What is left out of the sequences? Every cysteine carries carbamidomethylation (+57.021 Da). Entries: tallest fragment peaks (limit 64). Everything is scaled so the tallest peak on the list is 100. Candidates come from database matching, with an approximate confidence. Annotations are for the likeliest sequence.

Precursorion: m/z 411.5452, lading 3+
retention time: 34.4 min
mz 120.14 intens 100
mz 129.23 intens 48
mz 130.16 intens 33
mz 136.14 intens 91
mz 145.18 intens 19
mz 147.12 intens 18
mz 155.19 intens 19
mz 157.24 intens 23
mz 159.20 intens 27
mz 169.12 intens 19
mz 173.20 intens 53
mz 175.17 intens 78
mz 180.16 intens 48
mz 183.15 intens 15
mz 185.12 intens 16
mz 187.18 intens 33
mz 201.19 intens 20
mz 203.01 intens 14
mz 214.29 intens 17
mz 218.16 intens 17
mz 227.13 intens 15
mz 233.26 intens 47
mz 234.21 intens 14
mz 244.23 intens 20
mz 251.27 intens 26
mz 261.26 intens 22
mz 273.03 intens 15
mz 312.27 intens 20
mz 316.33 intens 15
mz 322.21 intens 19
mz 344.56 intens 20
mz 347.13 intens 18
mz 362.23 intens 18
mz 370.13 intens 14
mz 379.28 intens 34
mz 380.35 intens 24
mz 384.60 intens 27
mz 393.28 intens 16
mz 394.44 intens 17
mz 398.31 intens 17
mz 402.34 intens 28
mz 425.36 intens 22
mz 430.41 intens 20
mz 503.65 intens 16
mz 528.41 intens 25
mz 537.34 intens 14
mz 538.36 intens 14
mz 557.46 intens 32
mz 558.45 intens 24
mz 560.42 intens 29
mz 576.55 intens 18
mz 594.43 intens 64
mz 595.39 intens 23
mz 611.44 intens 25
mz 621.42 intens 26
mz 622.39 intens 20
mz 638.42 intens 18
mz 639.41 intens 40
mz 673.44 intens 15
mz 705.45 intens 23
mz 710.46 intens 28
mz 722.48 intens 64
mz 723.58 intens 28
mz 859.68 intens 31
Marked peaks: y1 = 175.17; y2 = 322.21; y3 = 379.28; y5 = 537.34; y6 = 594.43; y7 = 722.48; y8^2+ = 430.41; y10^2+ = 560.42; b2 = 261.26; b5 = 639.41; y1-H2O = 157.24; y7-NH3 = 705.45; b5-H2O = 621.42; a2 = 233.26; immonium F = 120.14; y6 13C = 595.39; y7 13C = 723.58
Sequences that fit:
- IM(+15.99)IHQGSAGFR [99%]
Elemental formula: C53H85N17O15S | Error: +0.5 ppm | Matched intensity: 37% | From protein: ATP-dependent Clp protease proteolytic subunit (clpP, Q9RSZ7) | Protein positions: 123-133 | Stretches of unproven order: S7-A8

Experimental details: For digestion, trypsin was used. Fragmentation method: HCD. MS2 resolution: low (0.5 m/z tolerance).